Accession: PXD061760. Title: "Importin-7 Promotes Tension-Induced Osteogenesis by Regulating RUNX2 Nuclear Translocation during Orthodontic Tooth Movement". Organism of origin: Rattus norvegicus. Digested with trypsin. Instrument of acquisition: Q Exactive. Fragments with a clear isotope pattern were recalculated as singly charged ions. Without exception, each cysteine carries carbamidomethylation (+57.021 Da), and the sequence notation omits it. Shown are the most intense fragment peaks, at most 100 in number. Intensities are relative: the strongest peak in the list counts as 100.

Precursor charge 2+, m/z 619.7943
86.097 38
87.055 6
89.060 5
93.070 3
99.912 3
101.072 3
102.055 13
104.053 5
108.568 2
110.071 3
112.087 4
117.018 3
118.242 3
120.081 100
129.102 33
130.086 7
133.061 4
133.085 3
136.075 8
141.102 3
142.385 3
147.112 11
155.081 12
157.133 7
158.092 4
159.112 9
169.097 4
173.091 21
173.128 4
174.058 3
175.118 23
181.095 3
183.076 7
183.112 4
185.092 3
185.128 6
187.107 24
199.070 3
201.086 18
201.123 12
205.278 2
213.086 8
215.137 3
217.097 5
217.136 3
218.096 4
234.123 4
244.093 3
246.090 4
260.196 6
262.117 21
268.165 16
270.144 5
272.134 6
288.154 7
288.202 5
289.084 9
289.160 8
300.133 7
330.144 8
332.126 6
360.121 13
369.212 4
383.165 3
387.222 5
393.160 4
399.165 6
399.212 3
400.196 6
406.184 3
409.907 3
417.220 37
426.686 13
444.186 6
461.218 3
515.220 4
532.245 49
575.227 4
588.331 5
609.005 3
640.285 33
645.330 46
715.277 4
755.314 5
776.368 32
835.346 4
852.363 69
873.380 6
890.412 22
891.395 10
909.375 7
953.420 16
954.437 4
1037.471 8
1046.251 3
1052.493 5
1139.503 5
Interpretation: VSVTPDFSACR
Assignment confidence: almost certain, 99%
PTMs: only the fixed ones
Elemental formula: C52H83N15O18S
Calculated mass: 1237.5761 Da
Error: -1.7 ppm
Explained intensity: 34%
Bonds covered: 8 of 10
Precursor neutral mass: 1237.574 Da
Ion assignments: 120.081 is imm F | 852.363 is y7 | 640.285 is y5 | 187.107 is b2 | 175.118 is y1 | 953.420 is y8 | 268.165 is b3-H2O | 426.686 is y7^2 | 159.112 is a2 | 288.154 is int. SVT | 270.144 is int. SVT-H2O | 755.314 is y6 | 387.222 is b4 | 1139.503 is y10 | 169.097 is b2-H2O | 112.087 is imm R-NH3 | 369.212 is b4-H2O | 158.092 is y1-NH3 | 406.184 is y3